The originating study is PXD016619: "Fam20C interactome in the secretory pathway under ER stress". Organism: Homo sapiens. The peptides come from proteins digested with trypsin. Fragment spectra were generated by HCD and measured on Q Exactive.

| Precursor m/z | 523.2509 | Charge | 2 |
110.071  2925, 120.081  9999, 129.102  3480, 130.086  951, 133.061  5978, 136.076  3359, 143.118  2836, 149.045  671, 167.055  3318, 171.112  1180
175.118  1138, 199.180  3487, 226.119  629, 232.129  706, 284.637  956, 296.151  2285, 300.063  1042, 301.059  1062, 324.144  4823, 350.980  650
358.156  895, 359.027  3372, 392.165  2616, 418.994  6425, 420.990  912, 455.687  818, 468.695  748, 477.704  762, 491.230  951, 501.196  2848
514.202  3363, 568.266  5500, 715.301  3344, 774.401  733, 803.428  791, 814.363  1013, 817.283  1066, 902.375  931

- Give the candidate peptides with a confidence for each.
  #1 HWPFM(ox)VVN | 98%

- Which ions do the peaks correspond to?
  110.071 -> imm H, 120.081 -> imm F, 133.061 -> y1, 232.129 -> y2, 284.637 -> b4²⁺, 296.151 -> a2, 324.144 -> b2, 358.156 -> b5²⁺, 392.165 -> int. PFM(ox), 491.230 -> int. PFM(ox)V, 568.266 -> b4, 715.301 -> b5, 814.363 -> b6

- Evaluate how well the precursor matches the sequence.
  Referenced to the computed m/z of 523.2498, the error is +2.0 ppm.

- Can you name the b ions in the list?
  b2, b4, b5 and b6.

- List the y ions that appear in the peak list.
  y1 and y2.

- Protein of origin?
  Heat shock cognate 71 kDa protein (HSPA8, P11142), residues 89 to 96.